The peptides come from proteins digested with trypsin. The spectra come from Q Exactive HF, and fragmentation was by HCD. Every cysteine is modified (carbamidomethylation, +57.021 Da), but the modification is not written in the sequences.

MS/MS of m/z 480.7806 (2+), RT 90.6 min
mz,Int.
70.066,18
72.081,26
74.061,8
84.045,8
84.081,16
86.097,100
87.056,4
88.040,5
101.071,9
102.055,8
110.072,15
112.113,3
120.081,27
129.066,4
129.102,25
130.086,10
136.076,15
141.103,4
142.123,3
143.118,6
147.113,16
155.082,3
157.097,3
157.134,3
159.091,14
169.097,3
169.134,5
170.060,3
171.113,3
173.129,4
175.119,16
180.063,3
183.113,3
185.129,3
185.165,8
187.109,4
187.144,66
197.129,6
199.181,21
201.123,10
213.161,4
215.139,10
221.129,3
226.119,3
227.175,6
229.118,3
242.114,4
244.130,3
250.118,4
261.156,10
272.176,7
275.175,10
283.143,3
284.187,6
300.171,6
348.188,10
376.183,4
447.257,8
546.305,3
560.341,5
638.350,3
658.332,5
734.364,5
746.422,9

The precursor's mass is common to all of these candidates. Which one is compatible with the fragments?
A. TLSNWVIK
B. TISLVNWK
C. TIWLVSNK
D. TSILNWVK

C
Per candidate, the matched b and y ions number 3 for A, 4 for B, 7 for C and 2 for D.

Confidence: firm, 99%
Explained peaks: 72.081 [imm. V]; 74.061 [a1]; 84.081 [imm. K-NH3]; 86.097 [imm. L/I]; 87.056 [imm. N]; 129.102 [y1-H2O]; 130.086 [y1-NH3]; 147.113 [y1]; 159.091 [imm. W]; 169.097 [VS-H2O internal]; 185.165 [LV-CO internal]; 187.109 [VS internal]; 187.144 [a2]; 197.129 [b2-H2O]; 213.161 [LV internal]; 215.139 [b2]; 244.130 [y2-NH3]; 261.156 [y2]; 272.176 [IW-CO internal]; 300.171 [IW internal]; 348.188 [y3]; 447.257 [y4]; 560.341 [y5]; 746.422 [y6]